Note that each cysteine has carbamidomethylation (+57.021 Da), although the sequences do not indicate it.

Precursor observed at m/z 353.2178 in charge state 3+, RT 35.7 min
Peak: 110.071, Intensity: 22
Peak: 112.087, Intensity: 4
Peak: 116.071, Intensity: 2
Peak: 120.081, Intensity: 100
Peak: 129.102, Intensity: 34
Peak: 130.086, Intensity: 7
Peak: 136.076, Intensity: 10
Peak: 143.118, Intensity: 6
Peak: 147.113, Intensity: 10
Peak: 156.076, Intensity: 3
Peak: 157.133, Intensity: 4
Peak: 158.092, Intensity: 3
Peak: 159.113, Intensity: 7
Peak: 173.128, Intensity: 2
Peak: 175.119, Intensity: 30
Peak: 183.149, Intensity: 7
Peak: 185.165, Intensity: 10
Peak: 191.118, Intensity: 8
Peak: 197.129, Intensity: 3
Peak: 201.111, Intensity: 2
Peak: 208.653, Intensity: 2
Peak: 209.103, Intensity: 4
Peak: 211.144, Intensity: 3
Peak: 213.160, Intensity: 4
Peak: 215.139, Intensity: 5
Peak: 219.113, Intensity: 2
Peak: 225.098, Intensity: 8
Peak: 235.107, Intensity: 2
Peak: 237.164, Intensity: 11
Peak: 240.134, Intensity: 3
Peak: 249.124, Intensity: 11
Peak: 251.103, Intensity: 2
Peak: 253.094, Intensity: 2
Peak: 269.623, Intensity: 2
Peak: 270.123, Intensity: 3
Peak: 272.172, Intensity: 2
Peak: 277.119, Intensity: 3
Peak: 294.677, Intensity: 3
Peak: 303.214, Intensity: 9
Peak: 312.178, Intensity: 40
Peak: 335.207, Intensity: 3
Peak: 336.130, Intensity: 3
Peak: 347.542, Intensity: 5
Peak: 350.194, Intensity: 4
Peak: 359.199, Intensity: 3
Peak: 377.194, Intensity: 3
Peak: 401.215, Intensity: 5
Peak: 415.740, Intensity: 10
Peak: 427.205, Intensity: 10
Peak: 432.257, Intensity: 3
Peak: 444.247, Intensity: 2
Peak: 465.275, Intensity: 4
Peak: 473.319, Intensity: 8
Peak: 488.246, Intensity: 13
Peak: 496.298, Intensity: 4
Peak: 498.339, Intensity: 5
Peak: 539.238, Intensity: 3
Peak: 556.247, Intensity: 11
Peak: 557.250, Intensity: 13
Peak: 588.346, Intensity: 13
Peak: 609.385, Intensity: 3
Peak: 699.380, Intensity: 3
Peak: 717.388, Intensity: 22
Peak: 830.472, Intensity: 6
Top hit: KVLEDGLKR
Reliability: almost certain
Close rivals: none found
Elemental formula: C46H84N14O14 | Calculated mass: 1056.6291 Da | Mass error: +2.3 ppm | Matched intensity: 26% | Cleavages seen: 8 of 8 | Observed mass: 1056.632 Da | Order taken from the database: none
What each peak is:
y1	175.119
y2	303.214
y3^2	208.653
y4	473.319
y4^2	237.164
y5	588.346
y5^2	294.677
y6	717.388
y6^2	359.199
y7	830.472
y7^2	415.740
y8^2	465.275
y1-NH3	158.092
y6-H2O	699.380
y6-H2O^2	350.194
b2-NH3	211.144
prec-NH3^3	347.542
Imm-R-NH3	112.087

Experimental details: Proteins were proteolysed with trypsin. The spectra come from Orbitrap Exploris 480, and fragmentation was by HCD.